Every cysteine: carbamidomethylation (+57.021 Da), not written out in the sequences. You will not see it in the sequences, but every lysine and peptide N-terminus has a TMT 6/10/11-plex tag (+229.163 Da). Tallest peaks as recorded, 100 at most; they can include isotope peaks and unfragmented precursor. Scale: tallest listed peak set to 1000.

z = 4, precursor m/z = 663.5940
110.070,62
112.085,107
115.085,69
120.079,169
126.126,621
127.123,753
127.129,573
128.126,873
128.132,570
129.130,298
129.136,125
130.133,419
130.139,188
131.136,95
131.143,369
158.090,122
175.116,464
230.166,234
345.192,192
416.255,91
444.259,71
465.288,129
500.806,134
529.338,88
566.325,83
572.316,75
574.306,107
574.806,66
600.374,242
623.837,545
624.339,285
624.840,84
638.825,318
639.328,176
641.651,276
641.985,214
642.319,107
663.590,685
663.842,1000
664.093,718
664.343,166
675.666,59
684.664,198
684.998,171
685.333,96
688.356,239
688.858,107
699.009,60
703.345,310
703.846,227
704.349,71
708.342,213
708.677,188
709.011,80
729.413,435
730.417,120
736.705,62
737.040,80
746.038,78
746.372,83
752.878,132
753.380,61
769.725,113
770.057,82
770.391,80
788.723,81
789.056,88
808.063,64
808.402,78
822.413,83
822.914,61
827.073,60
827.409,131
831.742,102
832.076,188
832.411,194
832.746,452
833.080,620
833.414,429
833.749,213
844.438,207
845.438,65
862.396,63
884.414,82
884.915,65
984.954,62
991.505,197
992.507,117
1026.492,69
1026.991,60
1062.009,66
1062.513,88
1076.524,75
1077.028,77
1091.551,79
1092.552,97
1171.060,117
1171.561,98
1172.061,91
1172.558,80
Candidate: DVQKAMDEERFDEAIQLR - confident, 99%
Modified residues: only the fixed ones
Error: -12.1 ppm
Matched intensity: 82%
Bonds covered: 17 of 17
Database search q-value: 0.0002
Protein: ATP-dependent 6-phosphofructokinase, liver type (Pfkl, P12382)
Residues: 357-374
Protein's organism: Mus musculus
Order taken from the database: none
Fragment annotation: 175.116 y1, 416.255 y3, 529.338 y4, 600.374 y5, 729.413 y6, 844.438 y7, 991.505 y8, 574.306 y9++, 638.825 y10++, 703.345 y11++, 736.705 y16+++, 769.725 y17+++, 345.192 b1, 444.259 b2, 572.316 b3, 465.288 b4++, 500.806 b5++, 566.325 b6++, 623.837 b7++, 688.356 b8++, 752.878 b9++, 641.651 b12+++, 1026.492 b13++, 684.664 b13+++, 1062.009 b14++, 708.342 b14+++, 746.038 b15+++, 788.723 b16+++, 158.090 y1-NH3, 827.409 y7-NH3, 822.413 b10-NH3++, 663.590 prec++++, 112.085 immonium R-NH3, 120.079 immonium F, 230.166 intact tag, 126.126 reporter, 127.123 reporter, 127.129 reporter, 128.126 reporter, 128.132 reporter, 129.130 reporter, 129.136 reporter, 130.133 reporter, 130.139 reporter, 131.136 reporter, 131.143 reporter, 574.806 y9++ M+1, 624.339 b7++ M+1, 624.840 b7++ M+2, 639.328 y10++ M+1, 641.985 b12+++ M+1, 642.319 b12+++ M+2, 663.842 prec++++ M+1, 664.093 prec++++ M+2, 664.343 prec++++ M+3, 684.998 b13+++ M+1, 685.333 b13+++ M+2, 688.858 b8++ M+1, 703.846 y11++ M+1, 704.349 y11++ M+2, 708.677 b14+++ M+1, 709.011 b14+++ M+2, 730.417 y6 M+1, 737.040 y16+++ M+1, 746.372 b15+++ M+1, 753.380 b9++ M+1, 770.057 y17+++ M+1, 770.391 y17+++ M+2, 789.056 b16+++ M+1, 822.914 b10-NH3++ M+1, 845.438 y7 M+1, 992.507 y8 M+1, 1026.991 b13++ M+1, 1062.513 b14++ M+1

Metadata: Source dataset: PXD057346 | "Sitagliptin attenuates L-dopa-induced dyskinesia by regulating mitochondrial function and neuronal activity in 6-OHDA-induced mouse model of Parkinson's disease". Sample: Mus musculus. Protease used: trypsin. MS instrument: Orbitrap Exploris 240 | fragmentation: HCD.